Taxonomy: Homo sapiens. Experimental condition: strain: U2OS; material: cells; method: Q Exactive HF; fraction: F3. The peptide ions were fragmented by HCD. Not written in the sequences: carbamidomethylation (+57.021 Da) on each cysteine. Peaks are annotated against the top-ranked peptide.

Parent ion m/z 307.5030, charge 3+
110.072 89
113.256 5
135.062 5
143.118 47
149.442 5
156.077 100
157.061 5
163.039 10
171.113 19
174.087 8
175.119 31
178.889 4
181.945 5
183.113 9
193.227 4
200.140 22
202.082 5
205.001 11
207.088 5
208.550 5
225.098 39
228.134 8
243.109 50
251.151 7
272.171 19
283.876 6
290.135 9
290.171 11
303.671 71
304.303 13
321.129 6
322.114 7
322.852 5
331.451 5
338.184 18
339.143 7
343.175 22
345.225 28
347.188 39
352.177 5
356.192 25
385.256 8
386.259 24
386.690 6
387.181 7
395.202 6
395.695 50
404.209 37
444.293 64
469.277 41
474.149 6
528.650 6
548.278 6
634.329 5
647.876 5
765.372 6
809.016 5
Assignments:
imm(H): 110.072
y1: 156.077
internal-NS-CO: 174.087
a2: 200.140
internal-NS: 202.082
y2-H2O: 225.098
b2: 228.134
y2: 243.109
internal-HL: 251.151
y5++: 303.671
internal-NSH-H2O: 321.129
y3-H2O: 338.184
internal-NSH: 339.143
y6++: 347.188
y3: 356.192
y7-H2O++: 395.202
y7-NH3++: 395.695
y7++: 404.209
y4: 469.277
b5-NH3: 548.278
Proposed sequence: LNSHLLSH [very high, 99%]
Calculated mass: 919.4876 Da
Mass error: -0.4 ppm
Matched intensity: 59%
Bonds covered: 7 of 7
From protein: Zinc finger protein 496 (ZNF496, Q96IT1)
Residues: 474-481
Organism: Homo sapiens
Order not fixed by the main ion series: none